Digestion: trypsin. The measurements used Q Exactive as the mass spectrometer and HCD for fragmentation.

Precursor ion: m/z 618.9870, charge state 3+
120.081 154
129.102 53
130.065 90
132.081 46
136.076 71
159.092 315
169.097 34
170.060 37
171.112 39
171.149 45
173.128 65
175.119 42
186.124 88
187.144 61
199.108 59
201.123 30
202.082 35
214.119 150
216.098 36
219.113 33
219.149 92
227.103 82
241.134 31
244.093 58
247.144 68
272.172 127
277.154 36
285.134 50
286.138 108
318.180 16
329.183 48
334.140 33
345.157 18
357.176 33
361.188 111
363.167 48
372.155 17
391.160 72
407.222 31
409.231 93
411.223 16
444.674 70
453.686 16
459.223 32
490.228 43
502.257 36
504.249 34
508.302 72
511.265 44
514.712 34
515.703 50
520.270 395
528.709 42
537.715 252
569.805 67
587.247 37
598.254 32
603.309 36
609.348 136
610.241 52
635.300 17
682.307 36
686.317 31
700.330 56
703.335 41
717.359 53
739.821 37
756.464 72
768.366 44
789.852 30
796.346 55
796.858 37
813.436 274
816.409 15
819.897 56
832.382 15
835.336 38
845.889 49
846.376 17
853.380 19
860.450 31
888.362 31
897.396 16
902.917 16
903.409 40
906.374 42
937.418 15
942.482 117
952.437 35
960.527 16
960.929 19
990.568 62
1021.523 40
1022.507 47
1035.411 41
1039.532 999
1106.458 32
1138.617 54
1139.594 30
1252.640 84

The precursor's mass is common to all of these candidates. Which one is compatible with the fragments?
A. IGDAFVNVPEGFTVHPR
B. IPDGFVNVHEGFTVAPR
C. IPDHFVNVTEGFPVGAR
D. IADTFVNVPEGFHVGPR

Result: A, IGDAFVNVPEGFTVHPR. Matched b and y ions by option: 19 for A, 2 for B, 1 for C and 3 for D.

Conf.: 99%
Peak assignments: 120.081 -> immonium F; 171.112 -> b2; 173.128 -> internal-TV-CO; 175.119 -> y1; 186.124 -> internal-VN-CO; 199.108 -> internal-PE-CO; 201.123 -> internal-TV; 214.119 -> internal-VN; 219.113 -> internal-AF; 219.149 -> internal-FV-CO; 227.103 -> internal-PE; 244.093 -> internal-GDA; 247.144 -> internal-FV; 272.172 -> y2; 286.138 -> b3; 318.180 -> internal-AFV; 329.183 -> a4; 334.140 -> internal-DAF; 357.176 -> b4; 361.188 -> internal-FVN; 391.160 -> internal-GDAF; 407.222 -> y7²⁺; 409.231 -> y3; 504.249 -> b5; 508.302 -> y4; 511.265 -> y9-H2O²⁺; 520.270 -> y9²⁺; 569.805 -> y10²⁺; 603.309 -> b6; 609.348 -> y5; 700.330 -> b7-NH3; 717.359 -> b7; 813.436 -> y7; 942.482 -> y8; 1021.523 -> y9-H2O; 1022.507 -> y9-NH3; 1039.532 -> y9; 1138.617 -> y10; 1252.640 -> y11